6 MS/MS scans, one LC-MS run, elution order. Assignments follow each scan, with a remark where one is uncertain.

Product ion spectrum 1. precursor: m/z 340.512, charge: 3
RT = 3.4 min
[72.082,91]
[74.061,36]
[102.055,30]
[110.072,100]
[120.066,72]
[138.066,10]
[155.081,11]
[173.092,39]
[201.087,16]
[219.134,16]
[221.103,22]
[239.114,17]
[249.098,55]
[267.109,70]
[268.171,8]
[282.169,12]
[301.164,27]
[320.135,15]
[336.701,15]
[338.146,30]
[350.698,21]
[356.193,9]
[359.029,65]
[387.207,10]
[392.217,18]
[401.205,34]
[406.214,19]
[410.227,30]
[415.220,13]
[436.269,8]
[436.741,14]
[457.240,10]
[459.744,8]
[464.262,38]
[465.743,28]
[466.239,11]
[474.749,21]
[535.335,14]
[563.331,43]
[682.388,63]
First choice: no reliable match

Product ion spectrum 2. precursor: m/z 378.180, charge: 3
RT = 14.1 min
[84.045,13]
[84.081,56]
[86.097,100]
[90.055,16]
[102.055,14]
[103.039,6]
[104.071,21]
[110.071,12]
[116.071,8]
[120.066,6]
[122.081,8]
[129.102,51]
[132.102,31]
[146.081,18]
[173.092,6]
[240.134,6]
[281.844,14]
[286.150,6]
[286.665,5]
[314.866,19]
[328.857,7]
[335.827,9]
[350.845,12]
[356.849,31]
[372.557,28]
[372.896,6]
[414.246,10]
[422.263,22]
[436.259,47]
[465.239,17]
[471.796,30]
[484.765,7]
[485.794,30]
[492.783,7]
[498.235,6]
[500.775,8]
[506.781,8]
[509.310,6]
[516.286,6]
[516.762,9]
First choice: no confident match

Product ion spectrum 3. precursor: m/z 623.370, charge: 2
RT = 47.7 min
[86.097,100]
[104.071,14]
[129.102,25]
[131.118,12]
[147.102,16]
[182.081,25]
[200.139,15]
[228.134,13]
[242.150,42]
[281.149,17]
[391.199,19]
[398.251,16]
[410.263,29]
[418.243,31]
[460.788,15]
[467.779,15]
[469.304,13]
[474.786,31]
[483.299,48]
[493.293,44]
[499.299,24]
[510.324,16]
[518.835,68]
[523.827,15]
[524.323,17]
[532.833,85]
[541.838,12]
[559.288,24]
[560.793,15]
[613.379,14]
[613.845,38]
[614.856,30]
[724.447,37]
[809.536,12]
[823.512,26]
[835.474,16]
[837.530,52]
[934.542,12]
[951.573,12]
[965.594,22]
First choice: IQRTPKIQVY (0.98)
Peak labels: [(86.097, "L/I immonium"), (182.081, "y1"), (200.139, "internal-QV-CO"), (228.134, "internal-QV"), (242.150, "b2"), (281.149, "y2"), (391.199, "y3-H2O"), (398.251, "b3"), (410.263, "b7-H2O^2+"), (474.786, "b8-NH3^2+"), (483.299, "b8^2+"), (499.299, "b4"), (523.827, "b9-H2O^2+"), (524.323, "b9-NH3^2+"), (532.833, "b9^2+"), (614.856, "p-NH3^2+"), (724.447, "b6"), (809.536, "a7"), (837.530, "b7"), (965.594, "b8")]

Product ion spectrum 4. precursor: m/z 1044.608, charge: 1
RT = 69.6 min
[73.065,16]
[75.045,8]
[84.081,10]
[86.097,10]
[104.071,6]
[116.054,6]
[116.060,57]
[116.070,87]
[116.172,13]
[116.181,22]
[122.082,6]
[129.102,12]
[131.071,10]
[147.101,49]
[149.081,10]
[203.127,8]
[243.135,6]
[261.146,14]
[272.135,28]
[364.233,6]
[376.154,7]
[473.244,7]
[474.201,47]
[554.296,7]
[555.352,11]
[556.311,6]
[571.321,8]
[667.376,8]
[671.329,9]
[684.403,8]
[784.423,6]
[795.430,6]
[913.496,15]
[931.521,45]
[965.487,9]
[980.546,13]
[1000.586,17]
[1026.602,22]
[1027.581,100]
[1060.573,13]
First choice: RDSVLIQTL (0.90)
Peak labels: [(86.097, "L/I immonium"), (272.135, "b2"), (554.296, "b5-NH3"), (571.321, "b5"), (667.376, "b6-NH3"), (684.403, "b6"), (795.430, "b7-NH3"), (913.496, "b8"), (1026.602, "p-H2O"), (1027.581, "p-NH3")]

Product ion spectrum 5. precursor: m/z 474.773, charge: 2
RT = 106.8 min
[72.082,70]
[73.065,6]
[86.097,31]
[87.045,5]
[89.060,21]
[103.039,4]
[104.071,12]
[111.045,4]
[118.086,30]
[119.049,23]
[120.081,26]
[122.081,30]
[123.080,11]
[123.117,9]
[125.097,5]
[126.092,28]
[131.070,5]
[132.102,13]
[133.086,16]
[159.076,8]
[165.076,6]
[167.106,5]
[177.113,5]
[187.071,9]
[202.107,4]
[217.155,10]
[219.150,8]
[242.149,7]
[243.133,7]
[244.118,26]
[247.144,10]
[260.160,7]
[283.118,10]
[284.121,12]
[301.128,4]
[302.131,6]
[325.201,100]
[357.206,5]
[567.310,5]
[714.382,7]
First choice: GETIALFVV (0.50)
Peak labels: [(72.082, "V immonium"), (86.097, "L/I immonium"), (118.086, "y1"), (120.081, "F immonium"), (159.076, "a2"), (187.071, "b2"), (217.155, "y2"), (567.310, "b6-H2O"), (714.382, "b7-H2O")]

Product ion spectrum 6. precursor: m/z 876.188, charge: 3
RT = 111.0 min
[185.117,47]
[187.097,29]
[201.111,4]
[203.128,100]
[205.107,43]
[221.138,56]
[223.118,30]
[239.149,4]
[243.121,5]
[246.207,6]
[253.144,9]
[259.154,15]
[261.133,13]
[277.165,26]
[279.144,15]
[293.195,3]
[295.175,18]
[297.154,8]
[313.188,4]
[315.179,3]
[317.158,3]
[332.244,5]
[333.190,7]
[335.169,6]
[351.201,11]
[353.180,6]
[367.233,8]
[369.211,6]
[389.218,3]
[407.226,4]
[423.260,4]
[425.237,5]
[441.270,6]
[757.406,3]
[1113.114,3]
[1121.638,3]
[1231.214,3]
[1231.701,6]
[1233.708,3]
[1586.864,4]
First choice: unidentified

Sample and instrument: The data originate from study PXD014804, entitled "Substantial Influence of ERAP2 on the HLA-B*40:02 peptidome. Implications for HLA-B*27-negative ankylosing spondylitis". The sample was prepared from Homo sapiens. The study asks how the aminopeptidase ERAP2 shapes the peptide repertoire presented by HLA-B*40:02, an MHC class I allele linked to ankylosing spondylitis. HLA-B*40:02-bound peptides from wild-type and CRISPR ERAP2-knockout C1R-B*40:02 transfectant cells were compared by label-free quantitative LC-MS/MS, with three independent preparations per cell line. Sample conditions: strain: HMy2.C1R transfected with HLA-B*40:02; material: B lymphoblastoid cells; extract: HLA class I-bound peptides (W6/32 immunoaffinity, acid elution). A protease was not used on the sample before the peptides were measured. Fragmentation was carried out by HCD, with Q Exactive as the instrument.